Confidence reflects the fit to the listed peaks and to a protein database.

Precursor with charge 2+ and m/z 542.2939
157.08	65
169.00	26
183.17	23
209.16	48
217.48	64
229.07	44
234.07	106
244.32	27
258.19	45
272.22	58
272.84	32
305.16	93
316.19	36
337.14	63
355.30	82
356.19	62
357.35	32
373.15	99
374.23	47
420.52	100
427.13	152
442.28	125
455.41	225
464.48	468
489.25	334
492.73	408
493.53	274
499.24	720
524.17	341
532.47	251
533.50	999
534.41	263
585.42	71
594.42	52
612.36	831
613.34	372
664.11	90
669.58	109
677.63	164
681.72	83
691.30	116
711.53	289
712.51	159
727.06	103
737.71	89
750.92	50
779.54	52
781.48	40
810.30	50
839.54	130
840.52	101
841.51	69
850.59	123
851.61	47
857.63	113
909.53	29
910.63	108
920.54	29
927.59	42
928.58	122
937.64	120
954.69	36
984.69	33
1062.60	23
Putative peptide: VGSEVLGHASK - very strong
Mods: none
Chemical formula: C46H78N14O16
Calculated monoisotopic mass: 1082.5720 Da
Bond coverage: 10 of 10
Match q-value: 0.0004
What each peak is:
mz,ion
157.08,b2
234.07,y2
244.32,b3
305.16,y3
355.30,b4-H2O
373.15,b4
442.28,y4
464.48,y9(2+)
492.73,y10(2+)
499.24,y5
533.50,p-H2O(2+)
585.42,b6
594.42,y6-H2O
612.36,y6
613.34,y6+i
711.53,y7
712.51,y7+i
779.54,b8
850.59,b9
851.61,b9+i
927.59,y9
937.64,b10
984.69,y10

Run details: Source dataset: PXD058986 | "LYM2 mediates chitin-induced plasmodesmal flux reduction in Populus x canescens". The material is from Populus tremula x Populus alba. The sample was digested using trypsin. MS/MS acquired on LTQ Orbitrap Velos. The fragment scans are low resolution (about ±0.5 m/z).